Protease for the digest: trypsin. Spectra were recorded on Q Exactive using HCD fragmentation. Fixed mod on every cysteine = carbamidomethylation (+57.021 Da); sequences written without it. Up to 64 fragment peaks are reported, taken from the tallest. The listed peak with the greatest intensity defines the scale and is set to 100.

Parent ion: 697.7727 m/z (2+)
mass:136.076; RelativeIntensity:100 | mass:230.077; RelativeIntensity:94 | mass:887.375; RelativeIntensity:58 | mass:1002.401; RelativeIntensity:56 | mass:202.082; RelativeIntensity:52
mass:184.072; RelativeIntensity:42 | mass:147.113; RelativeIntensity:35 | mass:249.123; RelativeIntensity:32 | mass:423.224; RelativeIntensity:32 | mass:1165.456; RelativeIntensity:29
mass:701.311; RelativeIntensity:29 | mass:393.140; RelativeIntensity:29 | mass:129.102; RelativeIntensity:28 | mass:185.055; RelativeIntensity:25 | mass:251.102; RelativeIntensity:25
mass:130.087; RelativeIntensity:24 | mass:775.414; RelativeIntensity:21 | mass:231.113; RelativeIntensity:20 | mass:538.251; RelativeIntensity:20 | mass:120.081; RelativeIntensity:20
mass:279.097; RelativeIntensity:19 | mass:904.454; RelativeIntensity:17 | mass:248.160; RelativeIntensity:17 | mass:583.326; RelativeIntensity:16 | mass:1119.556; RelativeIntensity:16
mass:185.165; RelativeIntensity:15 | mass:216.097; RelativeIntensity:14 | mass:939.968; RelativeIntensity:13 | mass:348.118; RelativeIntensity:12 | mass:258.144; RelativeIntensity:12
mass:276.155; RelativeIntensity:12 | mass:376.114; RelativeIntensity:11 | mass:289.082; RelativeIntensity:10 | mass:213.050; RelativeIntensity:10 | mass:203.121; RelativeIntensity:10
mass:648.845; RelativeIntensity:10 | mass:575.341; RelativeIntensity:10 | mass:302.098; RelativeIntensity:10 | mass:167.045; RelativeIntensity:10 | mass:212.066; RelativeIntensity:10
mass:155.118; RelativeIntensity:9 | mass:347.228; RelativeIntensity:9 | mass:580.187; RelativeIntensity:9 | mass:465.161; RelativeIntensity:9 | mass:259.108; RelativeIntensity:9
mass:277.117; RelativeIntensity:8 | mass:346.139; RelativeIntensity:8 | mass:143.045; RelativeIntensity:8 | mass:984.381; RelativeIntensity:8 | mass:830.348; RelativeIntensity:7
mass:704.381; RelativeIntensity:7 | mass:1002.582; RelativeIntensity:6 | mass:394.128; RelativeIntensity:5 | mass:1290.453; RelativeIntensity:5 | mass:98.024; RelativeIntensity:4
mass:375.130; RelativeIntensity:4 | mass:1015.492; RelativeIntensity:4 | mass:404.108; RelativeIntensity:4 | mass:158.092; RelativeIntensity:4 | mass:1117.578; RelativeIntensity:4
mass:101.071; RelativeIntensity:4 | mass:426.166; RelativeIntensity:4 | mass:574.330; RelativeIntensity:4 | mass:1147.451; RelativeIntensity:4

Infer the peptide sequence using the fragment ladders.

The precursor ion (m/z 697.7727, charge 2+) has a neutral mass of 1393.531 Da.

y ions: C-terminus first, starting mass water plus a proton (19.018):
y1 147.113: +128.095 = K
y2 276.155: +129.042 = E
y3 423.224: +147.069 = F
y4 538.251: +115.027 = D
y5 701.311: +163.060 = Y
y6 830.348: +129.037 = E
y7 887.375: +57.027 = G
y8 1002.401: +115.026 = D
y9 1165.456: +163.055 = Y
Mass difference, last y ion to MH+: 229.08 = a gap, perhaps D + N

From the N-terminus, the b series, with one proton (1.007) as its origin:
b2 230.077: +229.070 = a gap, perhaps D + N
b3 393.140: +163.063 = Y

These steps get as far as [gap 229.070]YDGEYDFEK, leaving the gaps open.

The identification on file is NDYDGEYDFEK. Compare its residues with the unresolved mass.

229.070 Da is ND, whose residues add up to 229.070.
The whole peptide comes to 1393.531 Da, against 1393.531 measured.

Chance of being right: 99%
Fragment assignments: 120.081 Imm-F; 129.102 y1-H2O; 130.087 y1-NH3; 136.076 Imm-Y; 147.113 y1; 202.082 a2; 212.066 b2-H2O; 213.050 b2-NH3; 230.077 b2; 249.123 int(FE-CO); 251.102 int(DY-CO); 258.144 y2-H2O; 259.108 int(FE-H2O); 276.155 y2; 277.117 int(FE); 279.097 int(DY); 302.098 int(DGE); 375.130 b3-H2O; 376.114 b3-NH3; 393.140 b3; 423.224 y3; 426.166 int(YDF); 465.161 int(YDGE); 538.251 y4; 701.311 y5; 830.348 y6; 887.375 y7; 1002.401 y8; 1147.451 y9-H2O; 1165.456 y9